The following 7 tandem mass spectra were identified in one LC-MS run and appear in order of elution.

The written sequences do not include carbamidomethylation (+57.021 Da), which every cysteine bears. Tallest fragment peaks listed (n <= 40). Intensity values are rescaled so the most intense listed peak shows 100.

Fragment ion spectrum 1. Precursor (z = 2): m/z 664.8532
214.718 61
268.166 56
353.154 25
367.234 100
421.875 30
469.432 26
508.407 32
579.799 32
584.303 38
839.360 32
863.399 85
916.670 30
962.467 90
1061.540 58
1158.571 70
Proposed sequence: K[Acetyl]PVVGQCTIER, 0.90
PTMs: acetylation on K1
Mass error: +0.0 ppm
Matched intensity: 55%
Bond coverage: 4 of 10
Species: Homo sapiens
Ion assignments:
214.718 61 ?
268.166 56 b2
353.154 25 ?
367.234 100 b3
421.875 30 ?
469.432 26 ?
508.407 32 ?
579.799 32 y10 2+
584.303 38 ?
839.360 32 ?
863.399 85 y7
916.670 30 ?
962.467 90 y8
1061.540 58 y9
1158.571 70 ?

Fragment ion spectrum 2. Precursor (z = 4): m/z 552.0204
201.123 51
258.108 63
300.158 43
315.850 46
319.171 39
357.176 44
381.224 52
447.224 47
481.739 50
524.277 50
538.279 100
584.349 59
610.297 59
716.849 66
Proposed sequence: HLK[Acetyl]STHSELLEDYYQSGR, 0.90
PTMs: acetylation on K3
Mass error: +1.2 ppm
Matched intensity: 47%
Bond coverage: 6 of 17
Species: Homo sapiens
Ion assignments:
201.123 51 ?
258.108 63 ?
300.158 43 ?
315.850 46 ?
319.171 39 y3
357.176 44 ?
381.224 52 ?
447.224 47 y4
481.739 50 b8 2+
524.277 50 ?
538.279 100 b9 2+
584.349 59 ?
610.297 59 y5
716.849 66 b12 2+

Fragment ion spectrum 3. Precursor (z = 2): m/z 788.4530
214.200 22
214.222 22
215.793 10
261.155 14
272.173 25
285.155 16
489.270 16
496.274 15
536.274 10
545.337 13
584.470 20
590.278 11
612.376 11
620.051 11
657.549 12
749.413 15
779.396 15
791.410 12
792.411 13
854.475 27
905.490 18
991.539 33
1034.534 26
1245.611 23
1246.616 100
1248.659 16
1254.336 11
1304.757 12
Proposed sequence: ITLSK[Acetyl]HQNVQLPR, 0.90
PTMs: acetylation on K5
Mass error: +1.4 ppm
Matched intensity: 25%
Bond coverage: 5 of 12
Species: Homo sapiens
Ion assignments:
214.200 22 ?
214.222 22 ?
215.793 10 ?
261.155 14 ?
272.173 25 y2
285.155 16 ?
489.270 16 ?
496.274 15 y8 2+
536.274 10 ?
545.337 13 ?
584.470 20 ?
590.278 11 ?
612.376 11 y5
620.051 11 ?
657.549 12 ?
749.413 15 ?
779.396 15 ?
791.410 12 ?
792.411 13 ?
854.475 27 y7
905.490 18 ?
991.539 33 y8
1034.534 26 ?
1245.611 23 ?
1246.616 100 ?
1248.659 16 y10
1254.336 11 ?
1304.757 12 b11

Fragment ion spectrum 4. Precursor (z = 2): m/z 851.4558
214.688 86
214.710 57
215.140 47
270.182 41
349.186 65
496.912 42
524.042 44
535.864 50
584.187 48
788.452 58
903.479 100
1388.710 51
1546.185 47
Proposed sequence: TIVEEVQDGK[Acetyl]VISSR, 0.90
PTMs: acetylation on K10
Mass error: +1.5 ppm
Matched intensity: 49%
Bond coverage: 5 of 14
Species: Homo sapiens
Ion assignments:
214.688 86 ?
214.710 57 ?
215.140 47 b2
270.182 41 internal-K[Acetyl]V
349.186 65 y3
496.912 42 ?
524.042 44 ?
535.864 50 ?
584.187 48 ?
788.452 58 y7
903.479 100 y8
1388.710 51 y12
1546.185 47 ?

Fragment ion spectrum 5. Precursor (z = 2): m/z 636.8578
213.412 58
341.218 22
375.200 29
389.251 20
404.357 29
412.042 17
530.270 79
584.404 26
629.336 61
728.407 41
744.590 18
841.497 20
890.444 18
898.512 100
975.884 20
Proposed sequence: GFK[Acetyl]GLVVPSGGGR, 0.85
PTMs: acetylation on K3
Mass error: +1.9 ppm
Matched intensity: 63%
Bond coverage: 5 of 12
Species: Homo sapiens
Ion assignments:
213.412 58 ?
341.218 22 internal-K[Acetyl]GL
375.200 29 b3
389.251 20 ?
404.357 29 ?
412.042 17 ?
530.270 79 y6
584.404 26 ?
629.336 61 y7
728.407 41 y8
744.590 18 ?
841.497 20 y9
890.444 18 ?
898.512 100 y10
975.884 20 ?

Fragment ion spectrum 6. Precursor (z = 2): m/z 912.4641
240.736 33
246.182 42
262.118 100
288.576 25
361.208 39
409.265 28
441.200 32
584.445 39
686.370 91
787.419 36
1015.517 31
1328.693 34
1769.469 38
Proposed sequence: FNFSGSK[Acetyl]VQTPEVDVK, 0.90
PTMs: acetylation on K7
Mass error: +1.9 ppm
Matched intensity: 66%
Bond coverage: 6 of 15
Species: Homo sapiens
Ion assignments:
240.736 33 ?
246.182 42 y2
262.118 100 b2
288.576 25 ?
361.208 39 y3
409.265 28 ?
441.200 32 internal-PEVD
584.445 39 ?
686.370 91 y6
787.419 36 y7
1015.517 31 ?
1328.693 34 y12
1769.469 38 ?

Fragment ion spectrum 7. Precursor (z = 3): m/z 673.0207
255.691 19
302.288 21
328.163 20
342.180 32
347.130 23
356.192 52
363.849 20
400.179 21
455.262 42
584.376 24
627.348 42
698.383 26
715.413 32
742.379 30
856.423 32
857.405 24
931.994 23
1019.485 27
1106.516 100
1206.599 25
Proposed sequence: LNQVIFPVSYNDK[Acetyl]FYK, 0.99
PTMs: acetylation on K13
Mass error: +2.3 ppm
Matched intensity: 65%
Bond coverage: 8 of 15
Species: Homo sapiens
Ion assignments:
255.691 19 ?
302.288 21 ?
328.163 20 ?
342.180 32 internal-NQV
347.130 23 ?
356.192 52 b3
363.849 20 ?
400.179 21 ?
455.262 42 b4
584.376 24 ?
627.348 42 y4
698.383 26 b6-NH3
715.413 32 b6
742.379 30 y5
856.423 32 y6
857.405 24 ?
931.994 23 ?
1019.485 27 y7
1106.516 100 y8
1206.599 25 ?

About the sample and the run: Organism: Homo sapiens. Digestion enzyme: trypsin. Measured on Q Exactive HF (HCD).